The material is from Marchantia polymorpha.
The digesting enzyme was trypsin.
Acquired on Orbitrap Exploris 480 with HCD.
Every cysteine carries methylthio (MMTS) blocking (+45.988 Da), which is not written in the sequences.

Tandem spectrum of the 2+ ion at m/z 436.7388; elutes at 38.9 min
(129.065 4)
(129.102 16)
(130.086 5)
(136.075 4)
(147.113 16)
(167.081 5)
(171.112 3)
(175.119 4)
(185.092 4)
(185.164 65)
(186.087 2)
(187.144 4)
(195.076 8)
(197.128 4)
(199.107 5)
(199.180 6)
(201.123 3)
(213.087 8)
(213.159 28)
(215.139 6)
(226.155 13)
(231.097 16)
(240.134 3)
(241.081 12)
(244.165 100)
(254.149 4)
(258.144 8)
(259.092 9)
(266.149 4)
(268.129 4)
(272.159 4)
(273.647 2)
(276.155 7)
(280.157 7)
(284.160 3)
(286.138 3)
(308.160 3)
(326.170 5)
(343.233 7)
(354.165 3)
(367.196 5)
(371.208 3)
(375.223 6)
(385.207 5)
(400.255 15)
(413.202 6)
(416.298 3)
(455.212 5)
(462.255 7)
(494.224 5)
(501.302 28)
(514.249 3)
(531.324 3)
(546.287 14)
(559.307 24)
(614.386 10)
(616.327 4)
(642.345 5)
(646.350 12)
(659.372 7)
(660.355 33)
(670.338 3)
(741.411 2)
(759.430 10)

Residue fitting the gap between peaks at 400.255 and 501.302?
The separation is 101.047, consistent with threonine (T) at residue mass 101.048.

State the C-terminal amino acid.
K (lysine).

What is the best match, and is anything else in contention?
EEITGVPK
ID confidence: firm
Could also be: none

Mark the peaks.
y1-H2O+	129.102
y1-NH3+	130.086
y1+	147.113
y2-H2O+	226.155
a2+	231.097
int TGV-H2O	240.134
b2-H2O+	241.081
y2+	244.165
int GVP	254.149
int TGV	258.144
b2+	259.092
int ITG	272.159
y3+	343.233
b3-H2O+	354.165
y4+	400.255
b4-H2O+	455.212
y5+	501.302
y6+	614.386

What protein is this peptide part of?
COR domain-containing protein (Mp_1g27080, A0AAF6AUR5), residues 1347 to 1354.

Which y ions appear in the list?
y1, y2, y3, y4, y5 and y6.

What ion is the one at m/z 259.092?
The m/z 259.092 peak is b2+, meaning the first 2 residues (EE), charge 1+.